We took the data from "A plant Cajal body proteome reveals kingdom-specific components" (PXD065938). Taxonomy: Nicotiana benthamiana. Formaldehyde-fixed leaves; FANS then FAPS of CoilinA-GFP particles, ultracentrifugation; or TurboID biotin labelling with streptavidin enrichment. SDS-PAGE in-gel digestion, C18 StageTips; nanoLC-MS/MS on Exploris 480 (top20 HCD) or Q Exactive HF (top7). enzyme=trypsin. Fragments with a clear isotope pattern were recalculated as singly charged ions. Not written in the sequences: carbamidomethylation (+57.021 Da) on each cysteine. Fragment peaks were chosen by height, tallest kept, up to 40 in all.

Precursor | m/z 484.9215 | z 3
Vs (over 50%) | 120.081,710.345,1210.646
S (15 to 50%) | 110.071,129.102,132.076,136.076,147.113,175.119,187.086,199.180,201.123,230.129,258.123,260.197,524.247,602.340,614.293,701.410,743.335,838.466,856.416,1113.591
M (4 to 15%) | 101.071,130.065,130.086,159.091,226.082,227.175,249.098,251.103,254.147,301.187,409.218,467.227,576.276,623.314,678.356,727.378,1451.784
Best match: NQPFQHVWLQR
P(correct): 0.99
Other candidates: none found
Mods: none
Chemical formula: C67H97N21O16
Calculated mass: 1451.7422 Da
Mass error: +0.3 ppm
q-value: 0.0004
Neutral mass: 1451.743 Da
Matched peaks: 1210.646: y9 | 120.081: immonium F | 838.466: y6 | 175.119: y1 | 602.340: y4 | 1113.591: y8 | 701.410: y5 | 110.071: immonium H | 226.082: b2-NH3 | 101.071: immonium Q | 159.091: immonium W